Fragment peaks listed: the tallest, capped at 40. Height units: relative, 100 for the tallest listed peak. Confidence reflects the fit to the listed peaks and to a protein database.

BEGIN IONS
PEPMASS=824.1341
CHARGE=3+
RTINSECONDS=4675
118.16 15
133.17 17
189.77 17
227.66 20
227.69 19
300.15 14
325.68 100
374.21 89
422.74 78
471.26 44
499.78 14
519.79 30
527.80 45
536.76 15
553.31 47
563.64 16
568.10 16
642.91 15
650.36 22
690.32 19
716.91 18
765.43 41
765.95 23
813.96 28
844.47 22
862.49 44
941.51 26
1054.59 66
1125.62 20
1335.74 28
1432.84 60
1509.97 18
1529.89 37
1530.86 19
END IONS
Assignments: 1054.59 is y9 | 527.80 is y9 2+ | 1125.62 is y10 +A | 1432.84 is y13 +PPL | 716.91 is y13 2+ | 1529.89 is y14 +P | 765.43 is y14 2+ | 813.96 is y15 2+ +P | 553.31 is b7 | 650.36 is b8 +P | 325.68 is b8 2+ | 374.21 is b9 2+ +P | 844.47 is b10 +P | 422.74 is b10 2+ | 941.51 is b11 +P | 471.26 is b11 2+ | 519.79 is b12 2+ +P | 862.49 is b19 2+
Proposed peptide: KGGAPAAPPPPPPPLAPPLIMENLK
Confidence: probable, 90%
Mods: none | Elemental formula: C116H188N28O29S | Monoisotopic mass: 2469.3818 Da | Mass error: -0.5 ppm | Bonds covered: 9 of 24 | Taxon: Homo sapiens | Observed mass: 2469.380 Da | Order not fixed by the main ion series: K1-A7, P13-L15, P17-L19, I20-K25

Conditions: The material is from Homo sapiens. Conditions of this sample: material: colon biopsy tissue; clinical group: severe ulcerative colitis; treatment: none (no infliximab history). Proteins were subjected to digestion with trypsin. The fragmentation method was HCD, and the measurements were made on Orbitrap Exploris 480.